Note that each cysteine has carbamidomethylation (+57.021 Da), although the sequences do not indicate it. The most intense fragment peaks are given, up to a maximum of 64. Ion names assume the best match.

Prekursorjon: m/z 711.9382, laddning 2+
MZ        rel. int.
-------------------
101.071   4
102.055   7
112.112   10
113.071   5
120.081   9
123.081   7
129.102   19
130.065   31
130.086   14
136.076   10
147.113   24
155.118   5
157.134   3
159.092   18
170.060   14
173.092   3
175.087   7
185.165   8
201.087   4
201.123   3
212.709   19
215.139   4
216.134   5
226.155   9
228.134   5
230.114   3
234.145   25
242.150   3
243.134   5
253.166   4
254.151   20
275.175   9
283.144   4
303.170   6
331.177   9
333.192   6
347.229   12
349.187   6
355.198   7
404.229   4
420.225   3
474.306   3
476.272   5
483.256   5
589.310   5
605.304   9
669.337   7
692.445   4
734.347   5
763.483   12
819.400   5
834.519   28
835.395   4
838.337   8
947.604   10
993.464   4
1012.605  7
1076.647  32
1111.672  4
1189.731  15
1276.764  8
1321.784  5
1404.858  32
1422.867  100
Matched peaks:
- 147.113: y1 +K
- 234.145: y2 +S
- 347.229: y3 +L
- 476.272: y4 +E
- 1012.605: y10
- 1111.672: y11 +V
- 692.445: b6
- 763.483: b7 +A
- 834.519: b8 +A
- 947.604: b9 +L
- 474.306: b9++
- 1076.647: b10 +E
- 1189.731: b11 +L
- 1276.764: b12 +S
- 129.102: y1-H2O
- 130.086: y1-NH3
- 216.134: y2-H2O
- 1422.867: precursor
- 102.055: immonium E
Peptide candidates:
#1 (ac)-LRVPAIAALELSK, about even
Neutral mass: 1421.862 Da

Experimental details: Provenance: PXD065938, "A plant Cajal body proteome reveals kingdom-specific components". The origin of the sample is Nicotiana benthamiana. Recorded for this sample: material: leaf; extract: streptavidin-enriched biotinylated proteins; treatment: biotin labelling; method: Q Exactive HF, top7; pooled peak list. The proteins underwent trypsin digestion. Where isotope peaks gave a fragment's charge, it was converted to its singly charged m/z.